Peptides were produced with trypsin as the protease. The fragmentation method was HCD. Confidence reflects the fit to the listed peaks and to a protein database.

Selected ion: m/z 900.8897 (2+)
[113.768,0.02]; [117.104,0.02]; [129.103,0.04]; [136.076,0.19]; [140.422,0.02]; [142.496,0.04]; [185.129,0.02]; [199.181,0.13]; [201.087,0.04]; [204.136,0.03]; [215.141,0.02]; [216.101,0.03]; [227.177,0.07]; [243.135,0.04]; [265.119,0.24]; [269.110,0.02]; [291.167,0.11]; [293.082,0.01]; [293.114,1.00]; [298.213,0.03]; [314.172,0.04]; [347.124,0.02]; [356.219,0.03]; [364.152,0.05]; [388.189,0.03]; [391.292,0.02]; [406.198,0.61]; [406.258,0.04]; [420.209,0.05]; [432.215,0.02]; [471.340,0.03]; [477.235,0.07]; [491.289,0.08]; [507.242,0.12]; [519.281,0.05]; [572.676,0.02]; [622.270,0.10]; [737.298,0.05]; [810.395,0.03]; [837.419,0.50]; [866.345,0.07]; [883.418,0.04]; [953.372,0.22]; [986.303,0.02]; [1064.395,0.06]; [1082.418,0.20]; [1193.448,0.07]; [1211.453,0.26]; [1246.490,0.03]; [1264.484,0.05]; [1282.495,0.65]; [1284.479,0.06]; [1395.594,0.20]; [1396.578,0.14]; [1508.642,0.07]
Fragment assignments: 129.103 = y1-H2O | 136.076 = imm(Y) | 185.129 = int. IA | 199.181 = int. LI-CO | 201.087 = int. AE | 204.136 = y2 | 215.141 = int. EL-CO | 227.177 = int. LI | 243.135 = int. EL | 265.119 = a2 | 291.167 = y3 | 293.114 = b2 | 298.213 = int. LIA | 314.172 = int. IAE | 356.219 = int. ELI | 388.189 = b3-H2O | 406.198 = b3 | 420.209 = y4 | 491.289 = a4 | 507.242 = y5 | 519.281 = b4 | 622.270 = y6 | 737.298 = y7 | 866.345 = y8 | 953.372 = y9 | 1064.395 = y10-H2O | 1082.418 = y10 | 1193.448 = y11-H2O | 1211.453 = y11 | 1264.484 = y12-H2O | 1282.495 = y12 | 1395.594 = y13
Top hit: YELIAEESEDDSESGK
Estimated confidence: very strong
Competing matches: none in contention
Calculated mass: 1799.7585 Da | Intensity explained: 79% | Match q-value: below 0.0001 | Precursor neutral mass: 1799.765 Da